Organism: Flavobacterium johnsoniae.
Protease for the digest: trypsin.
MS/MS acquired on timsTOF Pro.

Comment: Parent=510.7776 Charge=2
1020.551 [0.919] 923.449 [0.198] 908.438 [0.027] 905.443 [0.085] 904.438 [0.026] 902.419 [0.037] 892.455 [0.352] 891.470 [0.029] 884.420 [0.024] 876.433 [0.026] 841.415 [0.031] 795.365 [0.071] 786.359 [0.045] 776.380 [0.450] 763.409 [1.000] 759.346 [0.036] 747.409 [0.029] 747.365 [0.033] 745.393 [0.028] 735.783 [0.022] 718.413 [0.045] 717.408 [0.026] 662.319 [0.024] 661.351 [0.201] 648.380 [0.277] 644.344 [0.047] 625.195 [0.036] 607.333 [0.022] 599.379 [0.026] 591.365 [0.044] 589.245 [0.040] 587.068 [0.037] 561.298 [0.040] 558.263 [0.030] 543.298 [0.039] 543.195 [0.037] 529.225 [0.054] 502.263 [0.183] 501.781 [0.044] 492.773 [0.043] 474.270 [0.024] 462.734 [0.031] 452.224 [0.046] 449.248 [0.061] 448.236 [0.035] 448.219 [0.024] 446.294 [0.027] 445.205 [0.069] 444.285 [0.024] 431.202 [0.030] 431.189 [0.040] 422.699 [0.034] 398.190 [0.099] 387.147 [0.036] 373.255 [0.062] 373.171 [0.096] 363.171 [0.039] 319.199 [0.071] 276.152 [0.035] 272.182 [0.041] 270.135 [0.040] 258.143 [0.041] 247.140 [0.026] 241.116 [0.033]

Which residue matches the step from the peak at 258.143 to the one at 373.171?
They sit 115.028 apart, and that matches asparagine (N) with deamidation (residue mass 115.027).

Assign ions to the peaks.
m/z 373.26: y_3
m/z 444.29: y_4
m/z 591.37: y_5
m/z 648.38: y_6
m/z 763.41: y_7
m/z 892.46: y_8
m/z 258.14: b_2
m/z 373.17: b_3
m/z 747.37: b_7
m/z 241.12: b_2-NH3
m/z 502.26: parent-NH3^2+
m/z 1020.55: parent

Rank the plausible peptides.
KEN[+0.9840]GFAVVR (prob. 0.99)

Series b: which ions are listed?
b2, b3 and b7.

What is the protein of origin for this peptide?
DUF4252 domain-containing protein (SAMN05444388_10378, A0A1M5KH81), residues 134 to 142; it is shared, with other genes numbering 1.

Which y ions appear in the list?
y3, y4, y5, y6, y7 and y8.

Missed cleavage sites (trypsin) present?
Count: 1. Location: after K1.